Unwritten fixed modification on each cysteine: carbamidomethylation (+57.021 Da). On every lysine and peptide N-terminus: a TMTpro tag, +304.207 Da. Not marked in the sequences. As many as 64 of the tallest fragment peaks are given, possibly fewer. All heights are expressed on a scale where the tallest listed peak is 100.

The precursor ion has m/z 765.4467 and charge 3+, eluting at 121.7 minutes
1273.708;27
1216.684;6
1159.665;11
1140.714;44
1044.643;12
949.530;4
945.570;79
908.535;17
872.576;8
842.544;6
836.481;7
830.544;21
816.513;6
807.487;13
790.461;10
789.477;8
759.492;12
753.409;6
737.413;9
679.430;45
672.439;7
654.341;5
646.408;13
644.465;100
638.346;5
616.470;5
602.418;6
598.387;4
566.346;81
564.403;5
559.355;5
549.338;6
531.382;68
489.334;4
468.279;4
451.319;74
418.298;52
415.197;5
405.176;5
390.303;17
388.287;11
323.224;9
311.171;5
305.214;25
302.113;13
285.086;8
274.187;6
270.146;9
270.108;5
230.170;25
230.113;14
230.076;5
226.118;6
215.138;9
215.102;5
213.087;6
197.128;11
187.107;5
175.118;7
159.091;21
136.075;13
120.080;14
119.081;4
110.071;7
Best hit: ILLWDVDGGLTQIDK, probability 99%
Modified residues: only the fixed ones
Formula: C93[13C]14H174N20[15N]4O30
Precursor error: +0.2 ppm
Intensity explained: 71%
Bonds covered: 14 of 14
Protein match: 26S proteasome non-ATPase regulatory subunit 2 (Psmd2, Q8VDM4)
Position in protein: 417-431
Measured neutral mass: 2293.318 Da
Peptide ends: one end was not made by the enzyme
Assignments:
451.32	y1+
566.35	y2+
679.43	y3+
807.49	y4+
908.54	y5+
418.30	b1+
531.38	b2+
644.47	b3+
830.54	b4+
945.57	b5+
1044.64	b6+
1159.67	b7+
1216.68	b8+
1273.71	b9+
789.48	y4-H2O+
790.46	y4-NH3+
390.30	a1+
616.47	a3+
187.11	DV-CO internal
197.13	LT-H2O internal
215.10	DV internal
215.14	LT internal
230.08	DGG internal
230.11	TQ internal
302.11	WD internal
415.20	LWD internal
159.09	imm(W)
305.21	intact tag

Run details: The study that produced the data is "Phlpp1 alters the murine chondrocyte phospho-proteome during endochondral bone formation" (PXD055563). Taxonomy: Mus musculus. Sample conditions: material: chondrocytes; extract: total protein (unenriched); fraction: 02. Proteins were digested with trypsin. Acquired on Orbitrap Fusion Lumos.